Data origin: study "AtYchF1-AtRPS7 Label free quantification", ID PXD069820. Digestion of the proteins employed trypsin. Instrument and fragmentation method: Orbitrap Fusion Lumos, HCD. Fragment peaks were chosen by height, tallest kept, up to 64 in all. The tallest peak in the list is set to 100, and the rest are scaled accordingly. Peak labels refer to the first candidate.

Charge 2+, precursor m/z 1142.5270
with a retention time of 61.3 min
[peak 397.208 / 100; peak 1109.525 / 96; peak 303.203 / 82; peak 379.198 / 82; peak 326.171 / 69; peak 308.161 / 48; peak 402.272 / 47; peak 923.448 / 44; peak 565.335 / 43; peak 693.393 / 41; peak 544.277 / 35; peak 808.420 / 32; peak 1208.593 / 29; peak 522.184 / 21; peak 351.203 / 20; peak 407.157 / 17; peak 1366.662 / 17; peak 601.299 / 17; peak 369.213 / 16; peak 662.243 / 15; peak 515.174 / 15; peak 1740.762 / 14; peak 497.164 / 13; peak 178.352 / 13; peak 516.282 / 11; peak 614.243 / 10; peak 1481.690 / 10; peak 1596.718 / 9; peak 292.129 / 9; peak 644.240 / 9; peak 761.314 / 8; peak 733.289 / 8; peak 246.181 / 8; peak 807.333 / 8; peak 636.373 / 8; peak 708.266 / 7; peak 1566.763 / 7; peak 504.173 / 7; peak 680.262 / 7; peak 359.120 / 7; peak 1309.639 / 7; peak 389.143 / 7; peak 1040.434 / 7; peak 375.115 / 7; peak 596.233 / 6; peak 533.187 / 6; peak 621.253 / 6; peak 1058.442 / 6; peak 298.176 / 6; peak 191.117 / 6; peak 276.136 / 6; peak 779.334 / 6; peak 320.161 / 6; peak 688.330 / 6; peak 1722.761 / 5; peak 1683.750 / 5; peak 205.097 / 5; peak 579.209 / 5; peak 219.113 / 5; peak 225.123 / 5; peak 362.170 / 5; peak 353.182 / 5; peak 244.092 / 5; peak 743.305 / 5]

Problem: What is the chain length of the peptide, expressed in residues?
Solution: The peptide has 22 residues.

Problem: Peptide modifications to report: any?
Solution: Reportable modification: yes; cyclisation to pyroglutamate on the N-terminus.

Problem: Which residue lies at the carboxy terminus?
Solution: Lysine (K).

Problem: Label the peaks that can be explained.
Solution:
- 246.18: y2
- 303.20: y3
- 402.27: y4
- 565.34: y5
- 636.37: y6
- 693.39: y7
- 808.42: y8
- 923.45: y9
- 1109.53: y10
- 1208.59: y11
- 1309.64: y12
- 1366.66: y13
- 1481.69: y14
- 1596.72: y15
- 1683.75: y16
- 1740.76: y17
- 225.12: b2
- 326.17: b3
- 397.21: b4
- 544.28: b5
- 601.30: b6
- 688.33: b7
- 1722.76: y17-18
- 308.16: b3-18
- 379.20: b4-18
- 1058.44: b11-18
- 298.18: a3
- 369.21: a4
- 516.28: a5
- 191.12: int(AF-28)
- 205.10: int(FG)
- 219.11: int(AF)
- 244.09: int(DGA)
- 276.14: int(AFG)
- 292.13: int(FGS)
- 320.16: int(TAF)
- 359.12: int(DDGA)
- 375.12: int(GSDD)
- 407.16: int(FGSD)

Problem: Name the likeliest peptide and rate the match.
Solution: [-17.0265]-QLTAFGSDDGTVWDDGAYVGVK, probability 0.99

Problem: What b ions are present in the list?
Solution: b2, b3, b4, b5, b6 and b7.

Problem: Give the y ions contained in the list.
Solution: y2, y3, y4, y5, y6, y7, y8, y9, y10, y11, y12, y13, y14, y15, y16 and y17.

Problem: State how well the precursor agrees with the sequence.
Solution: Theoretical m/z = 1142.5239, thus error = +2.8 ppm.

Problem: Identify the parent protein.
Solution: PYK10-binding protein 1 (PBP1, O04314), residues 154 to 175.